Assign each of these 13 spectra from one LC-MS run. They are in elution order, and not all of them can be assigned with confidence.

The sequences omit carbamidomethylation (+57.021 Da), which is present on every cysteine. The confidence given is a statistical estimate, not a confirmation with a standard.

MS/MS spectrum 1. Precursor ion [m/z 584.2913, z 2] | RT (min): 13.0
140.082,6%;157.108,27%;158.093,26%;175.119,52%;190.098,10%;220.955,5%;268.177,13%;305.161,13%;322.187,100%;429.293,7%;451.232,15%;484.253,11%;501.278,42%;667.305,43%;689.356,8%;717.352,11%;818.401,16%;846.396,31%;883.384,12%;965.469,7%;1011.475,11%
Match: RKTDSEEFR, probability 99%
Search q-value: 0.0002
Species: Equus caballus
Stretches of unproven order: T3-D4, S5-E6
Ions assigned: y1-H2O (157.108) | y1-NH3 (158.093) | y1 (175.119) | b2-NH3 (268.177) | y2-NH3 (305.161) | y2 (322.187) | y3 (451.232) | b4-NH3 (484.253) | b4 (501.278) | y5 (667.305) | a6 (689.356) | b6 (717.352) | a7 (818.401) | b7 (846.396) | y7 (883.384) | y8 (1011.475)

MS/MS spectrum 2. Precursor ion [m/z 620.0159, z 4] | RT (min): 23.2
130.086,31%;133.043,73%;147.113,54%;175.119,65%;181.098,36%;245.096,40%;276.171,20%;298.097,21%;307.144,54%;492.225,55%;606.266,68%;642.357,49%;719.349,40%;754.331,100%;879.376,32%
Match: HCKDIDECQQGNLCINGQCK, probability 90%
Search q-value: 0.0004
Species: Equus caballus
Stretches of unproven order: H1-C2, K3-L13, G17-Q18
Ions assigned: y1-NH3 (130.086) | Imm-C(cam) (133.043) | y1 (147.113) | b2 (298.097) | y2 (307.144) | y4 (492.225) | y5 (606.266) | y6 (719.349) | y7 (879.376)

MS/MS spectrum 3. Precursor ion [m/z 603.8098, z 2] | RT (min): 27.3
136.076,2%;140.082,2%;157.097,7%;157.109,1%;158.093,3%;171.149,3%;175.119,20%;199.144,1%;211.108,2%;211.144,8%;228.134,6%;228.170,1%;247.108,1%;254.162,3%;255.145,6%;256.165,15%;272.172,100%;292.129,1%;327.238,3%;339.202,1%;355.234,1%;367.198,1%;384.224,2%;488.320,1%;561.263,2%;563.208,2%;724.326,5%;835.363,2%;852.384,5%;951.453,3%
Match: VGVVQYSSDPR, probability 99%
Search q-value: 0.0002
Species: Equus caballus
Stretches of unproven order: V1-G2, S7-D9
Ions assigned: Imm-Y (136.076) | b2 (157.097) | y1-H2O (157.109) | y1-NH3 (158.093) | int. VV-CO (171.149) | y1 (175.119) | int. VV (199.144) | int. VQ (228.134) | a3 (228.170) | y2-H2O (254.162) | y2-NH3 (255.145) | b3 (256.165) | y2 (272.172) | int. QY (292.129) | a4 (327.238) | b4 (355.234) | int. GVVQ (384.224) | y5 (561.263) | y6 (724.326) | y7-NH3 (835.363) | y7 (852.384) | y8 (951.453)

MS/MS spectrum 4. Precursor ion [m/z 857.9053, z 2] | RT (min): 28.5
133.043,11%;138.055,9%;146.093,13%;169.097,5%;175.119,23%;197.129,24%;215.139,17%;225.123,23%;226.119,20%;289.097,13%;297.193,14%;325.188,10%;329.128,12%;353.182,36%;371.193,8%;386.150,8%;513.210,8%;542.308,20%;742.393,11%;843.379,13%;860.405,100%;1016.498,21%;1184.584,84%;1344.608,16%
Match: ELQCPAGVPCQQTAR, probability 90%
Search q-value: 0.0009
Species: Equus caballus
Stretches of unproven order: E1-Q3, P5-A6, G7-V8, P9-A14
Ions assigned: Imm-C(cam) (133.043) | int. PA (169.097) | y1 (175.119) | int. VP (197.129) | a2 (215.139) | b2-H2O (225.123) | int. PAG (226.119) | int. QC (289.097) | int. PAGV (325.188) | int. CPA (329.128) | b3-H2O (353.182) | b3 (371.193) | int. QCP (386.150) | b4-H2O (513.210) | y7-NH3 (843.379) | y7 (860.405) | y9 (1016.498) | y11 (1184.584) | y12 (1344.608)

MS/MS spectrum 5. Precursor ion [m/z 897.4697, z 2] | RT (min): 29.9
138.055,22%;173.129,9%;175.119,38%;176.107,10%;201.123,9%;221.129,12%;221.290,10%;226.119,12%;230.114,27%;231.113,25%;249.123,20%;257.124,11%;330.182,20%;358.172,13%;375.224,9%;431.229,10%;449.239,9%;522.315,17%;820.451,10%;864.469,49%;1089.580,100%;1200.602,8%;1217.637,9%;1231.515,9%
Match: FTVTQQPQPGSTPLHR, probability 90%
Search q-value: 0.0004
Species: Equus caballus
Stretches of unproven order: F1-T2, V3-T4, P7-Q8, P9-T12, P13-H15
Ions assigned: int. TV-CO (173.129) | y1 (175.119) | int. TV (201.123) | a2 (221.129) | int. QP (226.119) | int. TQ (230.114) | b2-H2O (231.113) | b2 (249.123) | int. QQ (257.124) | b3-H2O (330.182) | int. TQQ (358.172) | b4-H2O (431.229) | b4 (449.239) | y4 (522.315) | y8 (864.469) | y10 (1089.580) | y11-NH3 (1200.602) | y11 (1217.637)

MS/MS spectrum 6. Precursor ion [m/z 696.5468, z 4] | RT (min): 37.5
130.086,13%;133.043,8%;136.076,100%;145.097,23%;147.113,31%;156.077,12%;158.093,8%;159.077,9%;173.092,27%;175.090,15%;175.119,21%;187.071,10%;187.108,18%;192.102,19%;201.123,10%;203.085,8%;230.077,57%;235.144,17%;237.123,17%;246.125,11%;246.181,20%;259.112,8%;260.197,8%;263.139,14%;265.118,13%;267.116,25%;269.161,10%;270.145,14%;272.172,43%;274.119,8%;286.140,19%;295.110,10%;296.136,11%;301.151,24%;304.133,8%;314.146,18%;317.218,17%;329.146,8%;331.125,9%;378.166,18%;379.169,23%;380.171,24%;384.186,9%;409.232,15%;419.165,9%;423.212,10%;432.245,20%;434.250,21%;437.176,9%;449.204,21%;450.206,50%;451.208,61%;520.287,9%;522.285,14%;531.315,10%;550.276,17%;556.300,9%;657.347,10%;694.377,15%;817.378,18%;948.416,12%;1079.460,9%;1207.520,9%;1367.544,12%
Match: GGDVTAMYTPSAQHCQMMCTFHPR, probability 99%
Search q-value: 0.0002
Species: Equus caballus
Stretches of unproven order: G1-D3, T5-H14
Ions assigned: Imm-C(cam) (133.043) | Imm-Y (136.076) | y1-NH3 (158.093) | y1 (175.119) | b3 (230.077) | y2 (272.172) | int. TPS (286.140) | a4 (301.151) | int. TAM (304.133) | b4 (329.146) | int. PSAQ (384.186) | y3 (409.232) | int. YTPS (449.204) | y4 (556.300) | y5 (657.347) | y6 (817.378) | y7 (948.416) | y8 (1079.460) | y9 (1207.520) | y10 (1367.544)

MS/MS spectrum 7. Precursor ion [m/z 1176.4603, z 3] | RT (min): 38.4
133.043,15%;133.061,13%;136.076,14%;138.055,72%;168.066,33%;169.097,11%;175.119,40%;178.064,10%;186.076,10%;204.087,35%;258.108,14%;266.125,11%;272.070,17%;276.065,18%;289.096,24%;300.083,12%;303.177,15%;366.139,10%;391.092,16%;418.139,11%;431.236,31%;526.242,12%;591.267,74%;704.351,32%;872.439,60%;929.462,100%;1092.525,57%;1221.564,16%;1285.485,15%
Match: DCDPGYHAGPGGTCDDVDECQEYGPAICGAQR, probability 90%
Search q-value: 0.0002
Species: Equus caballus
Stretches of unproven order: D1-C2, P4-T13, C14-Q21, P25-A26, G29-A30
Ions assigned: Imm-C(cam) (133.043) | Imm-Y (136.076) | int. PA (169.097) | y1 (175.119) | int. QE (258.108) | int. HAG (266.125) | b2 (276.065) | int. CQ (289.096) | y2 (303.177) | b3 (391.092) | int. ECQ (418.139) | y4 (431.236) | int. PGYHA (526.242) | y5 (591.267) | y6 (704.351) | y8 (872.439) | y9 (929.462) | y10 (1092.525) | y11 (1221.564) | b13 (1285.485)

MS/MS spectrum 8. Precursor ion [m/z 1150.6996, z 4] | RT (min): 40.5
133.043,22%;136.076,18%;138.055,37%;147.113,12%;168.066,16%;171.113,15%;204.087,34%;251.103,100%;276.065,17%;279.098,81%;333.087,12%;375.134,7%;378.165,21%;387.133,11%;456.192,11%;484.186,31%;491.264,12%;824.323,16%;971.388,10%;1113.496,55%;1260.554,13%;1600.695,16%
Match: DYVCDGQEDCKDGSDELDCGPTPPCEPNEFPCGNGHCALK, probability 60%
Ions assigned: Imm-C(cam) (133.043) | Imm-Y (136.076) | y1 (147.113) | a2 (251.103) | int. CD (276.065) | b2 (279.098) | int. CDG (333.087) | int. VCD (375.134) | b3 (378.165) | int. PCE (387.133) | int. TPPC (456.192) | int. PPCE (484.186) | y4 (491.264) | y10 (1113.496) | y11 (1260.554) | y14 (1600.695)

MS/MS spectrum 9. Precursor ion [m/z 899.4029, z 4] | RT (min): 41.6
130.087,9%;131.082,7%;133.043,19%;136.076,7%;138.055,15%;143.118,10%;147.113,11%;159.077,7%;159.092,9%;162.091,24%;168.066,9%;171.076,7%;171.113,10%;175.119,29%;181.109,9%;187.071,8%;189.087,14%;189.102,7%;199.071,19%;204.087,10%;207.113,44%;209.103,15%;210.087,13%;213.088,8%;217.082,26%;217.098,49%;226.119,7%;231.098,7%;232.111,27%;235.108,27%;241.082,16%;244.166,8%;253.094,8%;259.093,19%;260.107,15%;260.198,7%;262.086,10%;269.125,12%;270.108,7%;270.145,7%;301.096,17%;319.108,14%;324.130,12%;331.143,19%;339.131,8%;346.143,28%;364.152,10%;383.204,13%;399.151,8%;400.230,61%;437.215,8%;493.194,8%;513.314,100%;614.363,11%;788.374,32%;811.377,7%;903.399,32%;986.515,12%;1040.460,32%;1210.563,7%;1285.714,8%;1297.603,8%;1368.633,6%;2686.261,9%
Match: FSEEGTCVAVVDERPINYCASGLHDCDIPQR, probability 90%
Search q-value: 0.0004
Species: Equus caballus
Stretches of unproven order: F1-S2, G5-C19, G22-L23, C26-D27, P29-Q30
Ions assigned: int. GT-CO (131.082) | Imm-C(cam) (133.043) | Imm-Y (136.076) | int. VA-CO (143.118) | int. GT (159.077) | int. VA (171.113) | y1 (175.119) | int. EG (187.071) | int. SE-CO (189.087) | int. SE-H2O (199.071) | a2 (207.113) | int. SE (217.082) | b2-H2O (217.098) | int. PQ (226.119) | int. EE-CO (231.098) | int. CV-CO (232.111) | b2 (235.108) | int. EE-H2O (241.082) | int. HD (253.094) | int. EE (259.093) | int. CV (260.107) | int. TC (262.086) | int. GTC-H2O (301.096) | int. GTC (319.108) | int. CVA (331.143) | b3-H2O (346.143) | b3 (364.152) | y3-NH3 (383.204) | y3 (400.230) | b4 (493.194) | y4 (513.314) | y6 (788.374) | y7 (903.399) | y8 (1040.460) | y10 (1210.563) | y11 (1297.603) | y12 (1368.633)

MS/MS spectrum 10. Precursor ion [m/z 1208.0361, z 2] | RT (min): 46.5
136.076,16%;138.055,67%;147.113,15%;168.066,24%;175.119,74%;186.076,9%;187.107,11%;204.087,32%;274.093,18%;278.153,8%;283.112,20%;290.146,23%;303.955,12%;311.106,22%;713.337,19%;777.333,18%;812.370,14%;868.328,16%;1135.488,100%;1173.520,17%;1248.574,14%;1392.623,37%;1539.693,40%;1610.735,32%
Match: M[Oxidation]YSVNGHAFGSLPGLSMCAEDR, probability 90%
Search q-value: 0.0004
Species: Equus caballus
Stretches of unproven order: M1-Y2, S3-H7, G10-S11, P13-L15, S16-E20
Ions assigned: Imm-Y (136.076) | y1 (175.119) | int. SV (187.107) | a2 (283.112) | y2 (290.146) | b2 (311.106) | b8-CH4SO (812.370) | y7 (868.328) | y10 (1135.488) | y11 (1248.574) | y13 (1392.623) | y14 (1539.693) | y15 (1610.735)

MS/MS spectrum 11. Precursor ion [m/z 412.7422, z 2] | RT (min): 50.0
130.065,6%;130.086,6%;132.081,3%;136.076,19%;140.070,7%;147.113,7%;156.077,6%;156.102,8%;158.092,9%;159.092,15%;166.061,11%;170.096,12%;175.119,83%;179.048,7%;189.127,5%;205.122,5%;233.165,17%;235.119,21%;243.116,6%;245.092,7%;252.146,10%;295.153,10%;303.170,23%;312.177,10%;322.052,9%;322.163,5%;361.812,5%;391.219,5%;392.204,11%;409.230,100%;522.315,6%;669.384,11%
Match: SSKIPHR, probability 98%
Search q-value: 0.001
Species: Equus caballus
Stretches of unproven order: S1-K3
Ions assigned: y1-NH3 (158.092) | y1 (175.119) | int. PH (235.119) | y2-NH3 (295.153) | y2 (312.177) | y3-H2O (391.219) | y3-NH3 (392.204) | y3 (409.230) | y4 (522.315)

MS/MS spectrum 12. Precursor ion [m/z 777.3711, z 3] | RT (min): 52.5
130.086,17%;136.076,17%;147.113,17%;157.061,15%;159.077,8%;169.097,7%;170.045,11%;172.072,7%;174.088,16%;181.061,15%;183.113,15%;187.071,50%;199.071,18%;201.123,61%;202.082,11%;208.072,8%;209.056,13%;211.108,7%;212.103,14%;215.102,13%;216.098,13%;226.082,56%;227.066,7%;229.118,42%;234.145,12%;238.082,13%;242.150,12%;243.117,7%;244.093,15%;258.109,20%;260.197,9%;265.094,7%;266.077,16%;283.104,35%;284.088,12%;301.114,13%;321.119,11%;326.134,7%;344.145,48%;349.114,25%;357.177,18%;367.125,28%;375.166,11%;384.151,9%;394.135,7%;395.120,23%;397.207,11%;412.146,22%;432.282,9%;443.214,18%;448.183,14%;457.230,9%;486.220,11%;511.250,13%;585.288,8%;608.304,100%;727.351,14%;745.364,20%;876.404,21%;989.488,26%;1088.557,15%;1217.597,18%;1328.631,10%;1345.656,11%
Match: ENGEVDLDIQEVIMHPNYSK, probability 99%
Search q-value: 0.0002
Species: Equus caballus
Stretches of unproven order: E1-N2, E4-I9
Ions assigned: y1-NH3 (130.086) | Imm-Y (136.076) | y1 (147.113) | int. GE-CO (159.077) | int. NG (172.072) | int. GE (187.071) | int. EV-CO (201.123) | int. EV-H2O (211.108) | int. PN (212.103) | int. VD (215.102) | a2 (216.098) | b2-H2O (226.082) | b2-NH3 (227.066) | int. EV (229.118) | y2 (234.145) | int. IQ (242.150) | b2 (244.093) | int. QE (258.109) | b3-H2O (283.104) | b3-NH3 (284.088) | b3 (301.114) | int. EVD-H2O (326.134) | int. EVD (344.145) | int. DIQ (357.177) | int. PNY (375.166) | y3 (397.207) | b4-H2O (412.146) | int. VDLD (443.214) | int. EVDL (457.230) | int. DIQE (486.220) | y4 (511.250) | y5 (608.304) | y6-H2O (727.351) | y6 (745.364) | y7 (876.404) | y8 (989.488) | y9 (1088.557) | y10 (1217.597) | y11-NH3 (1328.631) | y11 (1345.656)

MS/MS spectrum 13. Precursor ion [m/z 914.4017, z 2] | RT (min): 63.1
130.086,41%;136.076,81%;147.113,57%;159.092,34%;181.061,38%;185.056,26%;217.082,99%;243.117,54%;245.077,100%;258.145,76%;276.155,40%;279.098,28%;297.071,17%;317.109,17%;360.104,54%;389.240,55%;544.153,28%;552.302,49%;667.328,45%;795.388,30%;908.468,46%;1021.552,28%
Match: DEDSNMDLLQDYLEK, probability 99%
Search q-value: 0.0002
Species: Equus caballus
Stretches of unproven order: D1-E2, S4-D7
Ions assigned: y1-NH3 (130.086) | Imm-Y (136.076) | y1 (147.113) | a2 (217.082) | b2 (245.077) | y2-H2O (258.145) | y2 (276.155) | int. DY (279.098) | int. DSN (317.109) | b3 (360.104) | y3 (389.240) | b5-NH3 (544.153) | y4 (552.302) | y5 (667.328) | y6 (795.388) | y7 (908.468) | y8 (1021.552)

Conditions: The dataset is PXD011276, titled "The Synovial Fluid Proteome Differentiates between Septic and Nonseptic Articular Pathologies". Sampled organism(s): Equus caballus. Synovial fluid treated with hyaluronidase, low-abundance proteins enriched with ProteoMiner beads, on-bead trypsin digestion with RapiGest; nano-LC C18 2 h gradient, Q Exactive HF positive DDA top12 HCD; Progenesis QI label-free quantification. Experimental condition: material: synovial fluid; health: osteoarthritis; extract: ProteoMiner low-abundance protein enrichment, on-bead tryptic digest. Peptides were produced with trypsin as the protease.